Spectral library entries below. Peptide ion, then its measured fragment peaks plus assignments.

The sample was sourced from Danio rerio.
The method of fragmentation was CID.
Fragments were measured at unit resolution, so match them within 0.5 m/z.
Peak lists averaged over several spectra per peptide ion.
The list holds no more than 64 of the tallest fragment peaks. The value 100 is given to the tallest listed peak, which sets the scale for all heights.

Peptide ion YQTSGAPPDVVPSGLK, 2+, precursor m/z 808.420
428.4 (8); 462.2 (10) = b4-H2O; 480.2 (9) = b4; 501.2 (20) = y5; 502.4 (16)
505.0 (8) = y10²⁺; 519.4 (8) = b5-H2O; 545.2 (11); 546.2 (8); 572.0 (12)
573.4 (19); 574.2 (9); 589.4 (8); 590.4 (37) = b6-H2O; 591.2 (18)
592.0 (8); 600.4 (12) = y6; 607.6 (13); 608.4 (22) = b6; 609.2 (8)
638.6 (11); 656.6 (8); 699.4 (9) = y7; 717.2 (10); 717.6 (9)
721.8 (10); 740.0 (9); 751.4 (17); 762.0 (10); 762.8 (13)
763.8 (14); 764.6 (9); 766.2 (12); 769.0 (16); 772.6 (10)
785.0 (10); 785.4 (8) = b8-NH3; 786.6 (11); 789.8 (8); 790.4 (14)
792.0 (9); 792.4 (8); 793.8 (12); 798.4 (12); 799.4 (19) = precursor-H2O²⁺
800.0 (29); 800.4 (22); 801.0 (13); 1008.6 (100) = y10; 1009.6 (74) = y10 iso1
1010.6 (16); 1011.8 (11); 1079.6 (10) = y11; 1080.2 (11); 1097.6 (14) = b11-H2O
1115.6 (14) = b11; 1116.2 (9); 1116.8 (10); 1136.8 (16) = y12; 1223.6 (13) = y13
1224.6 (12) = y13 iso1; 1324.8 (11) = y14; 1325.8 (10) = y14 iso1; 1378.0 (10)
Chance of being right: 99%

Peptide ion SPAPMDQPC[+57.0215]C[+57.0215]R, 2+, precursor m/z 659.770
344.2 (10); 484.4 (9); 495.2 (9) = y3; 521.6 (9); 532.2 (100) = y8²⁺
532.8 (50); 533.2 (34); 533.8 (10); 545.8 (12); 558.8 (15)
560.2 (9); 566.2 (12); 567.8 (21); 568.2 (32) = y9²⁺; 569.2 (16)
571.4 (9); 581.4 (9); 589.2 (15); 591.4 (15); 592.2 (86) = y4
593.2 (25) = y4 iso1; 594.4 (19); 598.4 (10); 599.2 (44) = b6; 600.6 (15)
601.2 (12); 602.2 (14); 604.2 (9); 615.8 (11); 616.8 (9)
623.0 (12); 625.4 (14); 626.8 (17); 628.8 (10); 640.2 (18)
641.0 (14); 642.4 (23); 643.8 (13); 644.4 (17); 646.8 (12)
648.8 (13); 649.4 (16); 650.0 (14); 651.0 (10); 652.0 (17)
652.4 (10); 653.4 (20); 654.6 (11); 702.4 (14); 703.2 (16) = y5-NH3
704.2 (11); 709.4 (11); 720.4 (53) = y5; 721.4 (12) = y5 iso1; 727.2 (14) = b7
788.8 (11); 835.4 (15) = y6; 837.4 (9); 843.4 (16); 966.4 (13) = y7 or b9-H2O
1063.4 (36) = y8; 1064.6 (31); 1065.6 (20); 1134.4 (18) = y9
Chance of being right: 99%